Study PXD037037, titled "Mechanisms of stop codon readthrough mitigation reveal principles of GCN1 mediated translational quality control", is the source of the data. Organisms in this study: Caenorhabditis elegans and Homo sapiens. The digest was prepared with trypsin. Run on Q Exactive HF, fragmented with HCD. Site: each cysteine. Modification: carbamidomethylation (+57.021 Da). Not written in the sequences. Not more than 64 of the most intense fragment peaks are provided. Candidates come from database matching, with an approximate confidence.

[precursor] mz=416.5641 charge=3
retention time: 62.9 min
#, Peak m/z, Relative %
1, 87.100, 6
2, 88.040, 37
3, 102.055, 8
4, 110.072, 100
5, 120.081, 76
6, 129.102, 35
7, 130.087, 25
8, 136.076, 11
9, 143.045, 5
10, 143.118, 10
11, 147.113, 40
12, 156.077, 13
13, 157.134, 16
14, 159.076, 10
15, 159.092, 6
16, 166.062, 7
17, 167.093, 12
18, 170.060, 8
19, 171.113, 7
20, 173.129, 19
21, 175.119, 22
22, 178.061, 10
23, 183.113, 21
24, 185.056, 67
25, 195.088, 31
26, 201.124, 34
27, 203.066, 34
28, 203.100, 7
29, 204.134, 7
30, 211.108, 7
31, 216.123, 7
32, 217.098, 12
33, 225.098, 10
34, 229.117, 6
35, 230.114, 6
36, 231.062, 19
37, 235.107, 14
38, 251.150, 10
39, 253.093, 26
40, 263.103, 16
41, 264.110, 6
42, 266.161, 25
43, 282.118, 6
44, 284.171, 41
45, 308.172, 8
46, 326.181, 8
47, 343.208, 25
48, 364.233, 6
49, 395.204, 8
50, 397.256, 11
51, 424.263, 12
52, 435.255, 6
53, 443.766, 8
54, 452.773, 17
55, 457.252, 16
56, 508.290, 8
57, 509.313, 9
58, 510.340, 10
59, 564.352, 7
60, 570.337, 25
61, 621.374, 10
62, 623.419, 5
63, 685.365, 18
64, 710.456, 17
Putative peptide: DDLGHSILIHK - 99%
Mods: none
Explained intensity: 42%
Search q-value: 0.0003
Protein: Transmembrane protein 70 homolog, mitochondrial (CELE_F32D8.5, Q9U3H0)
Protein positions: 46-56
Neutral mass: 1246.670 Da
Stretches of unproven order: none
Explained peaks:
88.04 a1
110.07 imm H
129.10 y1-H2O
130.09 y1-NH3
147.11 y1
203.07 a2
231.06 b2
264.11 GHS-H2O internal
266.16 y2-H2O
282.12 GHS internal
284.17 y2
308.17 LGH internal
364.23 LIH internal
395.20 LGHS internal
397.26 y3
424.26 y7++
443.77 y8-H2O++
452.77 y8++
509.31 y9++
510.34 y4
623.42 y5
710.46 y6